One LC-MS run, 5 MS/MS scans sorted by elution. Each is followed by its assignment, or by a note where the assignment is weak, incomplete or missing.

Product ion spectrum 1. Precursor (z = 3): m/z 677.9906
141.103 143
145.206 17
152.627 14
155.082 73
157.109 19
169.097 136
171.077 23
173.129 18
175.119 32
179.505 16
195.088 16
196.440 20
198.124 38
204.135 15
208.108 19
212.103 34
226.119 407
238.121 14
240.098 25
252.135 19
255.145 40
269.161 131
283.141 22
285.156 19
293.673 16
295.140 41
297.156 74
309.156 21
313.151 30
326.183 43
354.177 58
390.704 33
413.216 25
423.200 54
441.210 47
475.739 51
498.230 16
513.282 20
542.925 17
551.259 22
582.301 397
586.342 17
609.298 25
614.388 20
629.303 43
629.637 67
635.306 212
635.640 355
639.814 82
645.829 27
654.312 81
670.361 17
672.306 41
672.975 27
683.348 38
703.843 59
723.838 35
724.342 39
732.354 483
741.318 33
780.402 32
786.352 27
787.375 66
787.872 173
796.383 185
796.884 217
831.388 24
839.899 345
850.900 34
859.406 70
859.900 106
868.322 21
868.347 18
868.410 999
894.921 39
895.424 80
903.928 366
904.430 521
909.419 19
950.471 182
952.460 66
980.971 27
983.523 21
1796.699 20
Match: AGPAGSQGQDGRP(ox)GPP(ox)GPSGPR
Estimated probability: 70%
Assignments: 141.10 -> PA-CO internal | 155.08 -> GP internal | 157.11 -> y1-H2O | 169.10 -> PA internal | 171.08 -> P(ox)G internal | 175.12 -> y1 | 198.12 -> a3 | 208.11 -> b3-H2O | 226.12 -> b3 | 255.15 -> y2-NH3 | 269.16 -> a4 | 283.14 -> GPAG internal | 297.16 -> b4 | 313.15 -> PAGS internal | 326.18 -> a5 | 354.18 -> b5 | 390.70 -> y8(2+) | 413.22 -> a6 | 423.20 -> b6-H2O | 441.21 -> b6 | 475.74 -> y10(2+) | 498.23 -> PAGSQG internal | 513.28 -> y5 | 551.26 -> b7-H2O | 582.30 -> y12(2+) | 635.31 -> y20(3+) | 635.64 -> y20(3+)+i | 639.81 -> y13(2+) | 654.31 -> y21(3+) | 683.35 -> y7 | 703.84 -> y14(2+) | 723.84 -> y15-NH3(2+) | 724.34 -> y15-NH3(2+)+i | 732.35 -> y15(2+) | 780.40 -> y8 | 787.38 -> y16-H2O(2+) | 787.87 -> y16-NH3(2+) | 796.38 -> y16(2+) | 796.88 -> y16(2+)+i | 831.39 -> y17-NH3(2+) | 839.90 -> y17(2+) | 859.41 -> y18-H2O(2+) | 859.90 -> y18-NH3(2+) | 868.41 -> y18(2+) | 894.92 -> y19-H2O(2+) | 895.42 -> y19-NH3(2+) | 903.93 -> y19(2+) | 904.43 -> y19(2+)+i | 950.47 -> y10 | 952.46 -> y20(2+) | 980.97 -> y21(2+)

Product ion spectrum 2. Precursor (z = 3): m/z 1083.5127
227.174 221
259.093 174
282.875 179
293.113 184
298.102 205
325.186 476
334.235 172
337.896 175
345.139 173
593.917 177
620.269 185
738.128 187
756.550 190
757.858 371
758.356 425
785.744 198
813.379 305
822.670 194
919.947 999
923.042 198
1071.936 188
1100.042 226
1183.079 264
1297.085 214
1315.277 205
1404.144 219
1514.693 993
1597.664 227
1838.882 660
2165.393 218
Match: LLSQEEGEYFN(deam)VPVQPEGEEGNEELRQK
Estimated probability: 35%
Runners-up: LLSQ(deam)EEGEYFNVPVQPEGEEGNEELRQK 15%; LLSQEEGEYFNVPVQPEGEEGNEELRQK selected as M+1 10%
Either deamidation, or the instrument picked a heavier isotope.
Assignments, assuming the first: 227.17 -> b2 | 259.09 -> EE internal | 293.11 -> EY internal | 325.19 -> PVQ internal | 345.14 -> SQE internal | 757.86 -> y13(2+) | 758.36 -> y13(2+)+i | 813.38 -> y14-NH3(2+) | 919.95 -> y16(2+) | 1404.14 -> y24(2+) | 1514.69 -> y13 | 1838.88 -> y16

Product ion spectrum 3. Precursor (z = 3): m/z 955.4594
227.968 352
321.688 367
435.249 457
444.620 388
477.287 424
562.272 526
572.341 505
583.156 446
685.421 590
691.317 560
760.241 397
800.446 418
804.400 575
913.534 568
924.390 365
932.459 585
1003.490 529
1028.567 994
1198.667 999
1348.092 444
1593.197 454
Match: SSILLDVKPWDDETDM(ox)AQLEQC(cam)VR
Estimated probability: 85%
Assignments: 477.29 -> b9(2+) | 562.27 -> y4 | 691.32 -> y5 | 804.40 -> y6 | 932.46 -> y7 | 1003.49 -> y8

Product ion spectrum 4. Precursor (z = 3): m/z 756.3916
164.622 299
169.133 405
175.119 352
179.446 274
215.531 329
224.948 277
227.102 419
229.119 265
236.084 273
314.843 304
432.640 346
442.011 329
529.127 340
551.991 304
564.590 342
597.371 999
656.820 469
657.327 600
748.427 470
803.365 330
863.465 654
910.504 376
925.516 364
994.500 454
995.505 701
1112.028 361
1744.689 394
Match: IRDLVPESQAYMDLLAFER selected as M+1
Estimated probability: 90%
Assignments: 175.12 -> y1 | 597.37 -> b5 | 748.43 -> y6 | 863.47 -> y7 | 910.50 -> b8 | 994.50 -> y8 | 995.51 -> y8+i

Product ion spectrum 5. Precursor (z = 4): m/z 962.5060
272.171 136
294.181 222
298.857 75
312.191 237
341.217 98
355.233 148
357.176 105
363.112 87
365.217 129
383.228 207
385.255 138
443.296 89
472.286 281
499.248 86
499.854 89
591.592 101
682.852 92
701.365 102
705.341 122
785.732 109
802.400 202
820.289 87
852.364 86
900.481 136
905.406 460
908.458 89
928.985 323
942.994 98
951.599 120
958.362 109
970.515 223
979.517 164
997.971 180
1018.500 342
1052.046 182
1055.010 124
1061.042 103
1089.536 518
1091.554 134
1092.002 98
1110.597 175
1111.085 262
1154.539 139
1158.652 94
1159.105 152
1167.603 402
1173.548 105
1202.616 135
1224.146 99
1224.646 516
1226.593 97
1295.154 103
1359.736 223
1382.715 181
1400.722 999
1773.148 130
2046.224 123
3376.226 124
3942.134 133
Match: LLIVTDPRADHQPLTEASYVNIPTIALCNTDSPLR
Estimated probability: 90%
Assignments: 294.18 -> PLT-H2O internal | 312.19 -> PLT internal | 383.23 -> PTIA internal | 385.26 -> y3 | 472.29 -> y4 | 705.34 -> PRADHQ internal | 802.40 -> y7 | 900.48 -> b16(2+) | 905.41 -> y8 | 970.52 -> b18-H2O(2+) | 979.52 -> b18(2+) | 1018.50 -> y9 | 1052.05 -> b19-H2O(2+) | 1061.04 -> b19(2+) | 1089.54 -> y10 | 1110.60 -> b20(2+) | 1159.11 -> b21-NH3(2+) | 1167.60 -> b21(2+) | 1202.62 -> y11 | 1224.15 -> b22(2+) | 1359.74 -> b12 | 1382.72 -> y13-H2O | 1400.72 -> y13

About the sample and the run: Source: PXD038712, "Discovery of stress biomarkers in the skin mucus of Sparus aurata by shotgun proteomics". The sample was prepared from Sparus aurata. Protease for the digest: trypsin. Instrument: Q Exactive.